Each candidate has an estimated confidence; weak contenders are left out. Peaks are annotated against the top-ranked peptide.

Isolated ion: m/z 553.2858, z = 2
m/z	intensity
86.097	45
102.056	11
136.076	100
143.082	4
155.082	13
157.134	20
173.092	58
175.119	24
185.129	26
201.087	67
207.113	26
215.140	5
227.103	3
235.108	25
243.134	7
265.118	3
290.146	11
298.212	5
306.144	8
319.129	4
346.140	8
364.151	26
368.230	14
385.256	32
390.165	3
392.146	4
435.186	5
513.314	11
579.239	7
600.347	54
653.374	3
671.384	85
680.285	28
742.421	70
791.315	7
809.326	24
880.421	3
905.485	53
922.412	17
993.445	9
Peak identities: 136.08 = immonium Y | 671.38 = y6 | 742.42 = y7 | 201.09 = b2 | 173.09 = a2 | 600.35 = y5 | 905.49 = y8 | 86.10 = immonium L/I | 385.26 = y3 | 364.15 = b3 | 207.11 = int YA-CO | 235.11 = int YA | 175.12 = y1 | 368.23 = y3-NH3 | 102.06 = immonium E | 513.31 = y4 | 306.14 = int YAA | 346.14 = b3-H2O | 435.19 = b4 | 143.08 = int AA | 653.37 = y6-H2O
Top candidate: AEYAASQPLR [almost certain, 99%]
Monoisotopic mass: 1104.5564 Da | Precursor mass error: +0.6 ppm | Matched intensity: 78% | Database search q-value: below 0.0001 | From protein: Adenosylhomocysteinase (ahcY, Q0RAY6) | Protein's organism: Frankia alni | Residues the ladder does not order: A1-E2, P8-L9
Probably co-isolated: IAIETSSDDR, charge 2, m/z 553.77; its peaks: 185.13 = b2 | 290.15 = y2 | 298.21 = b3 | 579.24 = y5 | 680.29 = y6 | 809.33 = y7 | 922.41 = y8 | 993.45 = y9

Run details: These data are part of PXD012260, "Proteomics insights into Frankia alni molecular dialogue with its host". The sample analysed here came from Frankia alni ACN14a. Recorded for this sample: strain: ACN14a. enzyme=trypsin. Measured on Q Exactive.